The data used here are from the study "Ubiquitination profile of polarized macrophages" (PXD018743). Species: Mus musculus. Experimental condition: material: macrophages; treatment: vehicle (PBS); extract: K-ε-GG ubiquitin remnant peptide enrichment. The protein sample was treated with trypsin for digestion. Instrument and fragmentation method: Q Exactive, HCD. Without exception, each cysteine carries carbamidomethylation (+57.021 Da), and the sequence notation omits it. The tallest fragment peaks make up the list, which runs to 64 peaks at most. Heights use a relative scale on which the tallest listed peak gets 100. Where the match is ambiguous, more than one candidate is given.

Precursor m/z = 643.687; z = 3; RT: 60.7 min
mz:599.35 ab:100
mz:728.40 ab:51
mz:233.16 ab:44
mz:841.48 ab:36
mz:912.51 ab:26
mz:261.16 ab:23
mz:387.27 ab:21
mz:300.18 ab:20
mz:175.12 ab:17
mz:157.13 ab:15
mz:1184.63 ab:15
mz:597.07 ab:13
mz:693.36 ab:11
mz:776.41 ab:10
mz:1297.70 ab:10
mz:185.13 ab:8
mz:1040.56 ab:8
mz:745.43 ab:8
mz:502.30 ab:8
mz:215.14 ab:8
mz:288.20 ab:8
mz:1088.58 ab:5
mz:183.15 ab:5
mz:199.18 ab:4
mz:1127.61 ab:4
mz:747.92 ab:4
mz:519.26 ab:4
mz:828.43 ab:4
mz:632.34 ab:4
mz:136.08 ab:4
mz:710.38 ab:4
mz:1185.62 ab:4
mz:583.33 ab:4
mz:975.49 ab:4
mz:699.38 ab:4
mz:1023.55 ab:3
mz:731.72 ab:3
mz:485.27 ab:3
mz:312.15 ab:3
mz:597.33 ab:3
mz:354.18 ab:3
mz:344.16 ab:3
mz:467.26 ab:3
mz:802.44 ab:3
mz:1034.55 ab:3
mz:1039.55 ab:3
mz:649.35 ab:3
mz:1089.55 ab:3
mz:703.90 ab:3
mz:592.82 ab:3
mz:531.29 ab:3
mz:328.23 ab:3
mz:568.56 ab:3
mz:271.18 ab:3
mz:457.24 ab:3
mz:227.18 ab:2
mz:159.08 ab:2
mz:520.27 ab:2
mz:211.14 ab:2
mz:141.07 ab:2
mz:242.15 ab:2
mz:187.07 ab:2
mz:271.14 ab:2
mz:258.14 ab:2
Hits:
  IFEK[+114.0429]LGSQAIEPDVLR [0.99]
Formula: C86H141N23O27 | Calculated monoisotopic mass: 1928.0367 Da | Backbone bonds with an ion: 13 of 15 | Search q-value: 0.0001 | Protein: WD repeat- and FYVE domain-containing protein 4 (Wdfy4, E9Q2M9) | Measured neutral mass: 1928.039 Da | Order taken from the database: I1-F2, E3-K4
Labelled peaks: 157.13 -> int(AI-CO), 175.12 -> y1, 185.13 -> int(AI), 233.16 -> a2, 258.14 -> int(LGS), 261.16 -> b2, 271.18 -> y2-NH3, 288.20 -> y2, 300.18 -> y5++, 312.15 -> int(PDV), 344.16 -> int(GSQA), 387.27 -> y3, 485.27 -> y4-NH3, 502.30 -> y4, 519.26 -> int(FEK[+114.0429]), 592.82 -> y11++, 599.35 -> y5, 632.34 -> b4, 649.35 -> y12++, 710.38 -> y6-H2O, 728.40 -> y6, 745.43 -> b5, 802.44 -> b6, 841.48 -> y7, 912.51 -> y8, 1023.55 -> y9-NH3, 1040.56 -> y9, 1088.58 -> b9, 1127.61 -> y10, 1184.63 -> y11, 1297.70 -> y12